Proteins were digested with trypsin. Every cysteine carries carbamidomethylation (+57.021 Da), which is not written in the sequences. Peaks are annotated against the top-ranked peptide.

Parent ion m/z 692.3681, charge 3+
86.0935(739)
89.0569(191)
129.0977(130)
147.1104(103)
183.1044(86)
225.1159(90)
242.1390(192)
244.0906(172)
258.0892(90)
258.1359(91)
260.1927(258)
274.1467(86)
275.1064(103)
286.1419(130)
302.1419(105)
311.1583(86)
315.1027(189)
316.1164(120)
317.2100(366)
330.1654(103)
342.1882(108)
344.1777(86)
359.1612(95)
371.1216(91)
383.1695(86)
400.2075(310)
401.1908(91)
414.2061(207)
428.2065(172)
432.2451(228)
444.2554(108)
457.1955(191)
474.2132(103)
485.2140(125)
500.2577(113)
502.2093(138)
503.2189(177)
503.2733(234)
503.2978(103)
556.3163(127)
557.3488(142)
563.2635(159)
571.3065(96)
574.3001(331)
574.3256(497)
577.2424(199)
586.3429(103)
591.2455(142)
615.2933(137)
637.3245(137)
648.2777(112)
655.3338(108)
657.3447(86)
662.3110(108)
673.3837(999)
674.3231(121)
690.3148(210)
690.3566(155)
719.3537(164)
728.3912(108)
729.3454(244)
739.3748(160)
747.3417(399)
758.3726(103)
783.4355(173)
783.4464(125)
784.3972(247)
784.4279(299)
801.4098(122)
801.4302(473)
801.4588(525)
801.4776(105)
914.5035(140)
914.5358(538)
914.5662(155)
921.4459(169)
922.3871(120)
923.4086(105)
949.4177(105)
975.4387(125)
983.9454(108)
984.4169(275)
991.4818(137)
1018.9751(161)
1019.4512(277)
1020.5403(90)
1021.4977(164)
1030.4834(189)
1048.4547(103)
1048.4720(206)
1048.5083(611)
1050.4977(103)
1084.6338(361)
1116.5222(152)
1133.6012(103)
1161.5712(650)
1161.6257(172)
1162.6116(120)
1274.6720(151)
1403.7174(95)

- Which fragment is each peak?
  [(147.1104, "y1 +K"), (260.1927, "y2 +I"), (432.2451, "y4 +DG"), (503.2733, "y5 +A"), (574.3256, "y6 +A"), (673.3837, "y7 +V"), (801.4588, "y8 +Q"), (914.5358, "y9 +L"), (1084.6338, "y11 +GL"), (690.3148, "b6"), (747.3417, "b7 +G"), (991.4818, "b9 +PF"), (1048.5083, "b10 +G"), (1161.5712, "b11 +L"), (1274.6720, "b12 +L"), (556.3163, "y6-H2O"), (783.4355, "y8-H2O"), (784.4279, "y8-NH3"), (729.3454, "b7-H2O"), (1030.4834, "b10-H2O"), (719.3537, "a7"), (244.0906, "int ADG"), (258.0892, "int PC"), (577.2424, "int PCYVG"), (86.0935, "L/I immonium")]

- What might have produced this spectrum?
  LGPCYVGPFGLLQVAADGIK, probability 0.99

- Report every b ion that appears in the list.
  b6, b7, b9, b10, b11 and b12.

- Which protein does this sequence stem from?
  NADH-quinone oxidoreductase subunit H (nuoH, O25857, Helicobacter pylori), residues 41 to 60.